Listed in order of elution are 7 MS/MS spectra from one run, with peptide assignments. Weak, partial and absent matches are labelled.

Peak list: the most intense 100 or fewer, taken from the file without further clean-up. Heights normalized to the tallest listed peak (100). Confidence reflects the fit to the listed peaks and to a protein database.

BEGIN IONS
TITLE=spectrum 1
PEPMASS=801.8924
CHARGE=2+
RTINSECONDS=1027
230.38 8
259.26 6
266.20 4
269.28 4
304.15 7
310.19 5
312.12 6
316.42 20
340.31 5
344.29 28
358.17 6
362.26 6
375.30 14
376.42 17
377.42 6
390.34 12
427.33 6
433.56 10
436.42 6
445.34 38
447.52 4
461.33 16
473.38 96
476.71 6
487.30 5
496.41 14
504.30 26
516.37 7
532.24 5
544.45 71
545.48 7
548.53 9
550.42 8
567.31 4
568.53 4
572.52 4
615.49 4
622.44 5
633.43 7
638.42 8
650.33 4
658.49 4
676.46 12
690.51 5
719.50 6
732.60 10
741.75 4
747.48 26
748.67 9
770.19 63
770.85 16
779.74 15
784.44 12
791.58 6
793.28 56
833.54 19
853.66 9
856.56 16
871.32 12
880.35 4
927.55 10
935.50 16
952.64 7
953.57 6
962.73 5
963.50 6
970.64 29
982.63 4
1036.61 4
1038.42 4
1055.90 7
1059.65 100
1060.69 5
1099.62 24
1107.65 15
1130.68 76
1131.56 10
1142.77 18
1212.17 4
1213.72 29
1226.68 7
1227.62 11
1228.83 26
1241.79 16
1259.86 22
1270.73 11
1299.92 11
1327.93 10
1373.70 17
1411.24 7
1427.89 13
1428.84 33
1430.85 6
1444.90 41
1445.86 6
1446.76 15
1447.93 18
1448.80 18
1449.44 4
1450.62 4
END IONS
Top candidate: [+229.1629]-NEAPETVEEAER (very high, 99%)
Bonds covered: 10 of 11
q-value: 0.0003
Protein match: Interferon-induced very large GTPase 1 (Gvin1, Q80SU7)
Annotation: 304.15 y2, 316.42 a1, 344.29 b1, 375.30 y3, 445.34 a2, 473.38 b2, 487.30 y4-NH3, 504.30 y4, 516.37 a3, 544.45 b3, 545.48 b3 M+1, 615.49 y5-H2O, 633.43 y5, 732.60 y6, 793.28 p-H2O^2, 833.54 y7, 952.64 b7-H2O, 970.64 b7, 1059.65 y9, 1060.69 y9 M+1, 1099.62 b8, 1130.68 y10, 1131.56 y10 M+1, 1228.83 b9, 1428.84 b11

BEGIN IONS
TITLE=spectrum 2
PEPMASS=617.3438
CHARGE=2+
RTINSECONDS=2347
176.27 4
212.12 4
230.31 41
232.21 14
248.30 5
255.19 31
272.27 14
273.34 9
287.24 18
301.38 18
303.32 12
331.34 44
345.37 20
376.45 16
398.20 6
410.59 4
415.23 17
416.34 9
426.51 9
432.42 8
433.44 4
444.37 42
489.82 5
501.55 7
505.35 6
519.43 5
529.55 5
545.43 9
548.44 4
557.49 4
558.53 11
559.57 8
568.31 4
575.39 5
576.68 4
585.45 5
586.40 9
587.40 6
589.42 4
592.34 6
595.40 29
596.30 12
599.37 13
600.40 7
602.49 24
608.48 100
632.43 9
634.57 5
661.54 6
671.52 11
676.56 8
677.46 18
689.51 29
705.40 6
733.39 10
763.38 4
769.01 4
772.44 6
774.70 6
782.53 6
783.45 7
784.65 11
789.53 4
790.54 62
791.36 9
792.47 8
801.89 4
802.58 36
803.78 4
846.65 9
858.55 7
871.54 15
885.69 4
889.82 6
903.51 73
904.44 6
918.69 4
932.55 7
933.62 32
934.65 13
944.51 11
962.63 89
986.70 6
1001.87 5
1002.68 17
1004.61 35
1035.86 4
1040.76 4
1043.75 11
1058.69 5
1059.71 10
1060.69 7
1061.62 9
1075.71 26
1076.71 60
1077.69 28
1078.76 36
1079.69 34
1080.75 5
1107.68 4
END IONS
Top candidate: [+229.1629]-TLGTSLC[+57.0215]PR (very high, 99%)
Bonds covered: 8 of 8
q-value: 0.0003
Annotation: 272.27 y2, 303.32 a1, 331.34 b1, 415.23 y3-NH3, 432.42 y3, 444.37 b2, 501.55 b3, 545.43 y4, 602.49 b4, 608.48 p-H2O^2, 632.43 y5, 661.54 a5, 671.52 b5-H2O, 689.51 b5, 733.39 y6, 772.44 y7-H2O, 784.65 b6-H2O, 790.54 y7, 791.36 y7 M+1, 802.58 b6, 903.51 y8, 904.44 y8 M+1, 944.51 b7-H2O, 962.63 b7, 1059.71 b8, 1060.69 b8 M+1

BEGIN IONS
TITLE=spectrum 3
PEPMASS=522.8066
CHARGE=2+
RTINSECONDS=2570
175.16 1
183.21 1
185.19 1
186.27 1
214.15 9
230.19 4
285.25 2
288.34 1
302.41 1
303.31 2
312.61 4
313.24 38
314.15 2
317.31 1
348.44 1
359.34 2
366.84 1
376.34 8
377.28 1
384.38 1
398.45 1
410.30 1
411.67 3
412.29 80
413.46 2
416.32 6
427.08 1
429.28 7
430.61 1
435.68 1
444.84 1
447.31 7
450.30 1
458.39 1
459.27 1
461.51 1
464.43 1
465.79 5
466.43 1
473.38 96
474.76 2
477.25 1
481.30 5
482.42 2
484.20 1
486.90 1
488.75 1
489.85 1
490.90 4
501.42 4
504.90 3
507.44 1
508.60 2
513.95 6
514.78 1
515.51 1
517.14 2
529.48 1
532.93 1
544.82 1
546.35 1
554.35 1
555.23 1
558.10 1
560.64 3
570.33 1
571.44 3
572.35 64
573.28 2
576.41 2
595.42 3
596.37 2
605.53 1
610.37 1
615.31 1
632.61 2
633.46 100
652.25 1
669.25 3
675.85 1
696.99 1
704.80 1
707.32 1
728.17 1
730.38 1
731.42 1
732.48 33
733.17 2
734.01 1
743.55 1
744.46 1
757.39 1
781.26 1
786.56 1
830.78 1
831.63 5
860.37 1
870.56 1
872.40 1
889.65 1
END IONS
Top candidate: no reliable match

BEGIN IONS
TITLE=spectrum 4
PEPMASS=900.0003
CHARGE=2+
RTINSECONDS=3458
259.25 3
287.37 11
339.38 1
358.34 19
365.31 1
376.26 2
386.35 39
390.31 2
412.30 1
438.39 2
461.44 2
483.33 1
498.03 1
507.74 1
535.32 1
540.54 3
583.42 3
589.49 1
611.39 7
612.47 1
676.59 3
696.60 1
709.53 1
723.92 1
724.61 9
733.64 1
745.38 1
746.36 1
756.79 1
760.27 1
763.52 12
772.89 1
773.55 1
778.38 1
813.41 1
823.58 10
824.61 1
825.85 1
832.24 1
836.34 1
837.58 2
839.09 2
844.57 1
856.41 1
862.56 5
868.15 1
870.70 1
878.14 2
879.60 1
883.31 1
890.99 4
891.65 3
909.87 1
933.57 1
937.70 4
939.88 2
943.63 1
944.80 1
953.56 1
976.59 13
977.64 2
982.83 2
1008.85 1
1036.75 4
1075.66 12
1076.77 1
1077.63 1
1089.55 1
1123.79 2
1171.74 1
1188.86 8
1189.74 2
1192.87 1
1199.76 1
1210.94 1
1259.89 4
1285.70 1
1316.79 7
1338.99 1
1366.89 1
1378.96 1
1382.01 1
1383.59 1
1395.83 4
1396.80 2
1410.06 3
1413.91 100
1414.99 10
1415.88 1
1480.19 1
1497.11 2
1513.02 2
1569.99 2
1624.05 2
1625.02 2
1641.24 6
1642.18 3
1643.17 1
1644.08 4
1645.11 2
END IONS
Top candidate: [+229.1629]-GVPGAIVNVSSQASQR (very high, 99%)
Bonds covered: 13 of 15
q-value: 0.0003
Protein match: L-xylulose reductase (Dcxr, Q91X52)
Annotation: 259.25 a1, 287.37 b1, 358.34 a2, 386.35 b2, 540.54 b4, 583.42 a5, 611.39 b5, 612.47 b5 M+1, 676.59 y6, 724.61 b6, 763.52 y7, 823.58 b7, 824.61 b7 M+1, 862.56 y8, 890.99 p-H2O^2, 937.70 b8, 976.59 y9, 977.64 y9 M+1, 1036.75 b9, 1075.66 y10, 1076.77 y10 M+1, 1188.86 y11, 1189.74 y11 M+1, 1259.89 y12, 1316.79 y13, 1395.83 y14-H2O, 1410.06 b13, 1413.91 y14, 1414.99 y14 M+1, 1497.11 b14, 1513.02 y15, 1625.02 b15

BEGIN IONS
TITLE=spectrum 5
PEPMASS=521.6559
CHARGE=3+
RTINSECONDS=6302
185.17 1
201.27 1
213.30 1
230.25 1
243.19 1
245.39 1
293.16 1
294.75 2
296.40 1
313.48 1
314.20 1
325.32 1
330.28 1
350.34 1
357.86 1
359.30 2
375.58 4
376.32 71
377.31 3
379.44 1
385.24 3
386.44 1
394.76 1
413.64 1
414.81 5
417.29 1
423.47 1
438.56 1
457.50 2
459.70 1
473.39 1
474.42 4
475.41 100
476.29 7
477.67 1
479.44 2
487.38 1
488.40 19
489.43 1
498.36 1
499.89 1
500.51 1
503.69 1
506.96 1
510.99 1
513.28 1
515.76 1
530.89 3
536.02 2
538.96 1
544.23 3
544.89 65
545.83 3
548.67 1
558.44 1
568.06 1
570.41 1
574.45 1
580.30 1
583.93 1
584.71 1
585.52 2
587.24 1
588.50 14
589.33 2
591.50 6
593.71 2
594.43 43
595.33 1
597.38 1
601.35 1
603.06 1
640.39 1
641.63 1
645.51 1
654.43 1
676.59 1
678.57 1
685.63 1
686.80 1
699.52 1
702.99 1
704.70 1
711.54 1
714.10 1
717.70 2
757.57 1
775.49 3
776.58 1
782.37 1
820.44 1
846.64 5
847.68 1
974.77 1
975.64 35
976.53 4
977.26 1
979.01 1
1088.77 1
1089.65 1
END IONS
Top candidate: [+229.1629]-IFTPSAEIVK[+229.1629] (very high, 99%)
Bonds covered: 6 of 9
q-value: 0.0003
Protein match: Polyribonucleotide nucleotidyltransferase 1, mitochondrial (Pnpt1, Q8K1R3)
Annotation: 376.32 y1, 377.31 y1 M+1, 414.81 b6-H2O^2, 457.50 y2-H2O, 475.41 y2, 476.29 y2 M+1, 479.44 b7-H2O^2, 488.40 b7^2, 544.89 b8^2, 588.50 y3, 589.33 y3 M+1, 591.50 b3, 594.43 b9^2, 775.49 b5, 776.58 b5 M+1, 846.64 b6, 847.68 b6 M+1, 975.64 b7, 976.53 b7 M+1

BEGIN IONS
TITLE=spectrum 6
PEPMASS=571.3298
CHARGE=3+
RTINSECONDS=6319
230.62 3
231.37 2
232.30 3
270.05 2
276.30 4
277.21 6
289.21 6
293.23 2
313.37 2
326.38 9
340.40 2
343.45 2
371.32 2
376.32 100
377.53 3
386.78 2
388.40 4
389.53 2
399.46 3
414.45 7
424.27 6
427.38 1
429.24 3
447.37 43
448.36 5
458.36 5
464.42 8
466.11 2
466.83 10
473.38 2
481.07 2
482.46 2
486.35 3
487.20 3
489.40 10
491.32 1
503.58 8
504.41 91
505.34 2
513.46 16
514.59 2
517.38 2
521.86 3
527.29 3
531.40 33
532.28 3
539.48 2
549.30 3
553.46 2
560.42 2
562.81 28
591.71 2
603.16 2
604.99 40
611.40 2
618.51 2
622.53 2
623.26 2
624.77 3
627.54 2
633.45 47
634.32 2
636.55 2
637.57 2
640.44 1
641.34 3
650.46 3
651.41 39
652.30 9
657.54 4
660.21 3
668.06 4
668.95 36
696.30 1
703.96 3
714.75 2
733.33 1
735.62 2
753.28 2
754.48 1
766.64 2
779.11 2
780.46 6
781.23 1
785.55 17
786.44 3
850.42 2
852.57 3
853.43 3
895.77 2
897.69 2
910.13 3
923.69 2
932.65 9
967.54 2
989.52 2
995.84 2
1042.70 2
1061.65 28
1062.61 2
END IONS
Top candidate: [+229.1629]-LAVGSQFEFGAK[+229.1629] (very high, 99%)
Bonds covered: 10 of 11
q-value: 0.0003
Protein match: Complement factor H (Cfh, P06909)
Annotation: 326.38 y4^2, 343.45 b1, 376.32 y1, 414.45 b2, 447.37 y2, 448.36 y2 M+1, 464.42 y6^2, 466.83 b7^2, 486.35 y3-H2O, 504.41 y3, 505.34 y3 M+1, 513.46 b3, 514.59 b3 M+1, 531.40 b8^2, 562.81 y8-H2O^2, 604.99 b9^2, 633.45 b10^2 or y4-H2O, 651.41 y4, 652.30 y4 M+1, 657.54 b5, 668.95 b11^2, 780.46 y5, 785.55 b6, 786.44 b6 M+1, 932.65 b7, 1061.65 b8, 1062.61 b8 M+1

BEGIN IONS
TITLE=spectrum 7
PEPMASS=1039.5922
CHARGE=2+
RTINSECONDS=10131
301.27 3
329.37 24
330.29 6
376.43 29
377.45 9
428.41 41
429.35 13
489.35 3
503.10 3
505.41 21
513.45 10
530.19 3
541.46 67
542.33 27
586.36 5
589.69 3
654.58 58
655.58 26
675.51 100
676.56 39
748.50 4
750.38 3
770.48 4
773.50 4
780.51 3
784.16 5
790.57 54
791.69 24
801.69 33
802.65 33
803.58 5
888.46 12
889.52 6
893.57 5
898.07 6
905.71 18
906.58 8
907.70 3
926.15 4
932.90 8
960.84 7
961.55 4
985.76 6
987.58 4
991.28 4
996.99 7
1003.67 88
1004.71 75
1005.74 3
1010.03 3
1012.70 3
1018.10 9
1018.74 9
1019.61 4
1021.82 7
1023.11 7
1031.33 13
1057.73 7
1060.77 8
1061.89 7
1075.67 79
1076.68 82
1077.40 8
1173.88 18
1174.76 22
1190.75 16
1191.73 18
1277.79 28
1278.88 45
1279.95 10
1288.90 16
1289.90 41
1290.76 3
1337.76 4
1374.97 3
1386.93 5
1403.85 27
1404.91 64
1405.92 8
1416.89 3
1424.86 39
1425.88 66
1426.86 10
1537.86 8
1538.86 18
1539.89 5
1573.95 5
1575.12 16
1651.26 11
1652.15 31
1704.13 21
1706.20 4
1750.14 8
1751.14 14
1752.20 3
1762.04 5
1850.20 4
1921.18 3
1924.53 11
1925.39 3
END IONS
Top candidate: [+229.1629]-VVLLFSDGLDDGIEK[+229.1629] (very high, 99%)
Bonds covered: 13 of 14
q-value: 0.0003
Protein match: Collagen alpha-6(VI) chain (Col6a6, Q8C6K9)
Annotation: 301.27 a1, 329.37 b1, 376.43 y1, 377.45 y1 M+1, 428.41 b2, 429.35 b2 M+1, 505.41 y2, 513.45 a3, 541.46 b3, 542.33 b3 M+1, 654.58 b4, 655.58 b4 M+1, 675.51 y4, 676.56 y4 M+1, 790.57 y5, 791.69 y5 M+1, 801.69 b5, 888.46 y6-NH3, 889.52 y6-NH3 M+1, 905.71 y6, 906.58 y6 M+1, 985.76 b7-H2O, 1003.67 b7, 1018.74 y7, 1019.61 y7 M+1, 1057.73 y8-H2O, 1060.77 b8, 1075.67 y8, 1173.88 b9, 1190.75 y9, 1277.79 y10, 1288.90 b10, 1403.85 b11, 1424.86 y11, 1537.86 y12, 1573.95 b13, 1750.14 y14

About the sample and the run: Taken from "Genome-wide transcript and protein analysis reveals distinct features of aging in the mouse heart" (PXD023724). The sample is from Mus musculus. Enzymatic digestion was performed using trypsin. For these measurements the instrument was Orbitrap Fusion and fragmentation was done by CID. Fragment m/z values are accurate only to about 0.5.